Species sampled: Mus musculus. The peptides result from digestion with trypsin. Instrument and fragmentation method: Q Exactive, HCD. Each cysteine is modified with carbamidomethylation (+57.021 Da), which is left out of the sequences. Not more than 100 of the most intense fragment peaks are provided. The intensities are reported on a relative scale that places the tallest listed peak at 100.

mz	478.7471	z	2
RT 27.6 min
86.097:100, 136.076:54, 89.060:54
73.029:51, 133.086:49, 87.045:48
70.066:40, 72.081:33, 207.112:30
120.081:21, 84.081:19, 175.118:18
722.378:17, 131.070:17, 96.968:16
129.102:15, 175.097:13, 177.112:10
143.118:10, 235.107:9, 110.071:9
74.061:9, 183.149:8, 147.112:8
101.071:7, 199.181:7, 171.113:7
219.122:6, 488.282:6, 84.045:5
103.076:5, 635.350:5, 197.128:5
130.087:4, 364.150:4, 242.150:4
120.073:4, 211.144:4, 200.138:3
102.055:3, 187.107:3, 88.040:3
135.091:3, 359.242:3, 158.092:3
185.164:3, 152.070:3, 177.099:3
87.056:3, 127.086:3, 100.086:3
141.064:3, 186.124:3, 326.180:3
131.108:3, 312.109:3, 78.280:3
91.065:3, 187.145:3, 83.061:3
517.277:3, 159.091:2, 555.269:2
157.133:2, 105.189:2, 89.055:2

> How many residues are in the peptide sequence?
The peptide has 8 residues.

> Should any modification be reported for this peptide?
The answer is no.

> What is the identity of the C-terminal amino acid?
Arginine (R)

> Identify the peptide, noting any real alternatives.
AYSFELAR (high, 98%)

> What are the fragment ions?
175.118 is y1 +R | 359.242 is y3 +LA | 488.282 is y4 +E | 635.350 is y5 +F | 722.378 is y6 +S | 235.107 is b2 +AY | 158.092 is y1-NH3 | 207.112 is a2 | 364.150 is internal SFE | 84.045 is E-H2O immonium | 86.097 is L/I immonium | 102.055 is E immonium | 120.081 is F immonium | 136.076 is Y immonium

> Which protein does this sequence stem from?
17-beta-hydroxysteroid dehydrogenase type 3 (Hsd17b3, P70385), residues 59 to 66.

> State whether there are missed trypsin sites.
No.